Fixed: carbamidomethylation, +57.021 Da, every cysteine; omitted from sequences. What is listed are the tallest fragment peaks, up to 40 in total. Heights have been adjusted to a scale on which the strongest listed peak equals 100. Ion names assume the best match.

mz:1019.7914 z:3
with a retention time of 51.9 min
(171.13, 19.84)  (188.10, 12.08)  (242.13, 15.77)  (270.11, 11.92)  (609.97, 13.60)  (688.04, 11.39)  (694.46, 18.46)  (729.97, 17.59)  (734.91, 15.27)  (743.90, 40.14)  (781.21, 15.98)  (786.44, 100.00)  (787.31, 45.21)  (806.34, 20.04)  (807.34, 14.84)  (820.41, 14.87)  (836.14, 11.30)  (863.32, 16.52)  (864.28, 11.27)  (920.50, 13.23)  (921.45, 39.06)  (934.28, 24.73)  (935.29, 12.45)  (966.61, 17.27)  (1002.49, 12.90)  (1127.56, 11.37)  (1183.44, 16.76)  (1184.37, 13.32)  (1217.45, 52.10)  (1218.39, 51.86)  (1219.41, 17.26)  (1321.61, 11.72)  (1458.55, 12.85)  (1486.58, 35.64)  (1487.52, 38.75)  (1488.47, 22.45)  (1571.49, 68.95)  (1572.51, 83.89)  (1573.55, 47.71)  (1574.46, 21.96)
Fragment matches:
242.13,y2-H2O
694.46,b16^2
729.97,y13^2
734.91,b17-H2O^2
743.90,b17^2
781.21,y6
786.44,y14^2
836.14,y15^2
863.32,y7-NH3 or b20-H2O^2
934.28,b11
935.29,b11 13C
966.61,b22^2
1183.44,y10
1184.37,y10 13C
1217.45,b14
1458.55,y13
1486.58,b17
1487.52,b17 13C
1571.49,y14
1572.51,y14 13C
Best hit: GHP(+15.99)GSP(+15.99)GPAGSP(+15.99)GLP(+15.99)GVP(+15.99)GSMGDMVNYDEIK (confidence 0.30)

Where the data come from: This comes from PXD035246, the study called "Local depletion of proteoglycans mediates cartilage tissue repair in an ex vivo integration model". Sample source (organism): Sus scrofa domesticus. The proteins were cleaved with trypsin. Acquisition: HCD on Orbitrap Fusion Lumos. The fragment scans are low resolution (about ±0.5 m/z).